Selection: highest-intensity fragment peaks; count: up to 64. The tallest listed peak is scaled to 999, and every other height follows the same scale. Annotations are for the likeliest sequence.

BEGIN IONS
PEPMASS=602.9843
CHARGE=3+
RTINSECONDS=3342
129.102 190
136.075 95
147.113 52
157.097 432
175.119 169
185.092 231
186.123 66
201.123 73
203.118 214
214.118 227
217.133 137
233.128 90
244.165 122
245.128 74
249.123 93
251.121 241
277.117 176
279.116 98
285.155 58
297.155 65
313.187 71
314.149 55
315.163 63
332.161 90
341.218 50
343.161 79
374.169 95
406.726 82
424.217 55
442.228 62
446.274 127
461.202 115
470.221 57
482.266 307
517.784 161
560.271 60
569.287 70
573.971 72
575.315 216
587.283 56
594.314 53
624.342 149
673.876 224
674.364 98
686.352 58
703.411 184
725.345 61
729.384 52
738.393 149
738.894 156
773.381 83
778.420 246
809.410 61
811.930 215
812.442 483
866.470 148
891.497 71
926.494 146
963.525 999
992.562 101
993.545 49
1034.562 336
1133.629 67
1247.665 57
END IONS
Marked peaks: 175.119 y1 +R, 446.274 y4 +SAI, 575.315 y5 +E, 703.411 y6 +K, 866.470 y7 +Y, 963.525 y8 +P, 482.266 y8²⁺, 1034.562 y9 +A, 517.784 y9²⁺, 1133.629 y10 +V, 1247.665 y11 +N, 624.342 y11²⁺, 673.876 y12²⁺ +V, 738.393 y13²⁺ +E, 811.930 y14²⁺ +F, 573.971 y15³⁺ +P, 185.092 b2 +SP, 332.161 b3 +F, 461.202 b4 +E, 560.271 b5 +V, 773.381 b7 +NV, 729.384 y13-H2O²⁺, 314.149 b3-H2O, 157.097 a2, 186.123 int. VN-CO, 214.118 int. VN, 217.133 int. PF-CO, 245.128 int. PF, 249.123 int. FE-CO, 277.117 int. FE, 285.155 int. NVA, 313.187 int. VNV, 343.161 int. EVN, 374.169 int. PFE, 442.228 int. EVNV, 587.283 int. PFEVN, 686.352 int. PFEVNV, 136.075 Imm-Y, 738.894 y13²⁺ iso1
Best hit: SPFEVNVAPYKESAIR
Conf.: very high, 99%
PTMs: none; Monoisotopic mass: 1805.9312 Da; Matched intensity: 68%; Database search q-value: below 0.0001; Measured neutral mass: 1805.931 Da; Stretches of unproven order: S13-I15

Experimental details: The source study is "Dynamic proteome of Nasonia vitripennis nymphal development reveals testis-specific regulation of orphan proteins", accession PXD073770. Sample from Nasonia vitripennis. Protease for the digest: trypsin. The experiment used Q Exactive HF as its mass spectrometer.